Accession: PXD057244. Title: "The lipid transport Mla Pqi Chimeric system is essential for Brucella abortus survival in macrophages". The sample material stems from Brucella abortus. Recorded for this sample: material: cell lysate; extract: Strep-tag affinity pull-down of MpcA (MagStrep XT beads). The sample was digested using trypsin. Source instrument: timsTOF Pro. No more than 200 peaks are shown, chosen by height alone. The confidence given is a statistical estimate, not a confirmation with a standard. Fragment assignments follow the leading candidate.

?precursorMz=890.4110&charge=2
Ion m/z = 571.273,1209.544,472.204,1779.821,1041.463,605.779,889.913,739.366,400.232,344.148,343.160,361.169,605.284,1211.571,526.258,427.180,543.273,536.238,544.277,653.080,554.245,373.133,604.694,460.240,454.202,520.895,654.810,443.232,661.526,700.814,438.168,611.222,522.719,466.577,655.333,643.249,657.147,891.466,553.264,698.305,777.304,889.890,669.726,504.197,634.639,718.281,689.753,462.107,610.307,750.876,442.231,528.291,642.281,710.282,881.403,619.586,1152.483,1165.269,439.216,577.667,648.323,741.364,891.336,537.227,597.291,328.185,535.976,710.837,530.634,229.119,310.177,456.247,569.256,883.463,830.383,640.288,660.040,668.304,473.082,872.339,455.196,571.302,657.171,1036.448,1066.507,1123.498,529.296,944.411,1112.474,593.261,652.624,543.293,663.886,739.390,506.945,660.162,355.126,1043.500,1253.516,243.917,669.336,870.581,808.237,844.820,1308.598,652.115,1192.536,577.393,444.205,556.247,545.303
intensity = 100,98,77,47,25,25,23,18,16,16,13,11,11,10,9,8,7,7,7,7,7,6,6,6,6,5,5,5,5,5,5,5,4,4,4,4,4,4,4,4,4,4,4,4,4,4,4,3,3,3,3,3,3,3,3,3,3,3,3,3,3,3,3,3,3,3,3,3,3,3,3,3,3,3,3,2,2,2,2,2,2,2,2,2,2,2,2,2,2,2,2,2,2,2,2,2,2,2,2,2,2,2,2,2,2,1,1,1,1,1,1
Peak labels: y4 = 400.232, y5 = 528.291, y9 = 944.411, y10 = 1041.463, y12 = 1209.544, y12++ = 605.284, y13++ = 654.810, b2 = 229.119, b3 = 344.148, b4 = 472.204, b5 = 571.273, b7 = 739.366, b11 = 1123.498, y12-NH3 = 1192.536, b4-H2O = 454.202, b5-H2O = 553.264, b5-NH3 = 554.245, p-H2O++ = 881.403, p = 1779.821, internal DQV = 343.160, y5 13C = 529.296
Rank 1: VEDQVPAPDDGEQPGAR, firm
Theoretical neutral mass: 1778.8071 Da | Mass error: +0.2 ppm | Bonds covered: 9 of 16 | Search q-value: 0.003 | Protein match: Probable periplasmic serine endoprotease DegP-like (BruAb1_1389, Q57CB4) | Taxon: Brucella abortus | Precursor neutral mass: 1778.807 Da | Peptide ends: one end was not made by the enzyme | Residues whose order the peaks leave open: V1-E2, P6-A7, D9-G11, P14-R17